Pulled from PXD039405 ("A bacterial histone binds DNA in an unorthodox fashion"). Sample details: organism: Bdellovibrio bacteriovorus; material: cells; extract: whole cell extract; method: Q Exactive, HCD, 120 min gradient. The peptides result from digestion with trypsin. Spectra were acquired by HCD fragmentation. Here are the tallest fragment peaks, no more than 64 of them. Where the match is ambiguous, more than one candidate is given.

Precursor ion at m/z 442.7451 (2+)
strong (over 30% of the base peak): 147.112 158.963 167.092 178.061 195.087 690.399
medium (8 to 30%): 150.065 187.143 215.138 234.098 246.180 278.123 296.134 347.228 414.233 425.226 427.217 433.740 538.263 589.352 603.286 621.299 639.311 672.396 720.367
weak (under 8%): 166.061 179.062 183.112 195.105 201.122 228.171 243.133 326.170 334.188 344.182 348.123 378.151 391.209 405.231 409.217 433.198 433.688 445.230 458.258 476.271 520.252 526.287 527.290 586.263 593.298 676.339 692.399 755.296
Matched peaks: 147.112 -> y(1) +K | 246.180 -> y(2) +V | 347.228 -> y(3) +T | 476.271 -> y(4) +E | 589.352 -> y(5) +L | 690.399 -> y(6) +T | 414.233 -> y(7) 2+ +H | 195.087 -> b(2) +GH | 296.134 -> b(3) +T | 409.217 -> b(4) +L | 538.263 -> b(5) +E | 639.311 -> b(6) +T | 228.171 -> y(2)-H2O | 458.258 -> y(4)-H2O | 672.396 -> y(6)-H2O | 405.231 -> y(7)-H2O 2+ | 278.123 -> b(3)-H2O | 391.209 -> b(4)-H2O | 520.252 -> b(5)-H2O | 621.299 -> b(6)-H2O | 720.367 -> b(7)-H2O | 167.092 -> a(2) | 433.740 -> precursor-H2O 2+ | 183.112 -> internal-TV-H2O | 187.143 -> internal-TL-CO | 201.122 -> internal-TV | 215.138 -> internal-TL | 243.133 -> internal-LE | 326.170 -> internal-TLE-H2O | 344.182 -> internal-TLE | 445.230 -> internal-TLET
Call: GHTLETVK
Confidence: high, 99%
Bond coverage: 7 of 7 | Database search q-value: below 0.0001 | Species: Bdellovibrio bacteriovorus | Neutral mass: 883.476 Da | Residues whose order the peaks leave open: none